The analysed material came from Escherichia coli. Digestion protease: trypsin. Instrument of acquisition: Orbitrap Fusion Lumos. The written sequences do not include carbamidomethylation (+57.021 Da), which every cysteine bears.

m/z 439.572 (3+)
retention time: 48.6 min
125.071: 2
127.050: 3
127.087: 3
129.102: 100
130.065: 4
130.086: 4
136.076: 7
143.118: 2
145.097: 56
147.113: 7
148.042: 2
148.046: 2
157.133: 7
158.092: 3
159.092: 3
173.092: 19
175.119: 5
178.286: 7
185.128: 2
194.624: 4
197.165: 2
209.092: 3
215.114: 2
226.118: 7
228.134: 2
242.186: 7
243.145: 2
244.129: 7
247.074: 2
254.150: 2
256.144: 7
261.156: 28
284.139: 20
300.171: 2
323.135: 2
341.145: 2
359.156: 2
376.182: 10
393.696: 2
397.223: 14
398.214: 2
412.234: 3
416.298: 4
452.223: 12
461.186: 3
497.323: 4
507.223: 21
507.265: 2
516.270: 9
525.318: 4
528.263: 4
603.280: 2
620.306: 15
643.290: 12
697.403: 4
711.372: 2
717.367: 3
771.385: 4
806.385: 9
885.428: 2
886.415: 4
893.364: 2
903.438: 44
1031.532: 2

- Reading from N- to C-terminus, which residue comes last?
  Lysine [K].

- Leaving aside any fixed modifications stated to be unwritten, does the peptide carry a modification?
  No modification to report.

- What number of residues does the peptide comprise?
  Its length is 11 residues.

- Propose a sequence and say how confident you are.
  TAIKPWLMDNK
Certainty: high

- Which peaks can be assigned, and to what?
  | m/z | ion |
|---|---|
| 129.102 | y(1)-H2O |
| 130.086 | y(1)-NH3 |
| 145.097 | a(2) |
| 147.113 | y(1) |
| 157.133 | int. AI-CO |
| 159.092 | imm W |
| 173.092 | b(2) |
| 185.128 | int. AI |
| 242.186 | int. IK |
| 243.145 | y(2)-H2O |
| 244.129 | y(2)-NH3 |
| 247.074 | int. MD |
| 256.144 | int. PW-CO |
| 261.156 | y(2) |
| 284.139 | int. PW |
| 300.171 | int. WL |
| 359.156 | y(3)-NH3 |
| 376.182 | y(3) |
| 397.223 | int. PWL |
| 412.234 | int. KPW |
| 452.223 | y(7)²⁺ |
| 507.223 | y(4) |
| 507.265 | y(8)-H2O²⁺ |
| 516.270 | y(8)²⁺ |
| 525.318 | int. IKPW |
| 528.263 | int. PWLM |
| 603.280 | y(5)-NH3 |
| 620.306 | y(5) |
| 643.290 | int. PWLMD |
| 697.403 | b(6) |
| 806.385 | y(6) |
| 885.428 | y(7)-H2O |
| 886.415 | y(7)-NH3 |
| 903.438 | y(7) |
| 1031.532 | y(8) |

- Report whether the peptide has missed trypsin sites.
  Missed sites: 0.

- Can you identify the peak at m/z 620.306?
  The ion at m/z 620.306 is y(5), corresponding to the last 5 residues (LMDNK), charge 1+.

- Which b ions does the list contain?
  b2 and b6.

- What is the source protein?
  Formamidopyrimidine-DNA glycosylase (mutM, P64148), residues 152 to 162.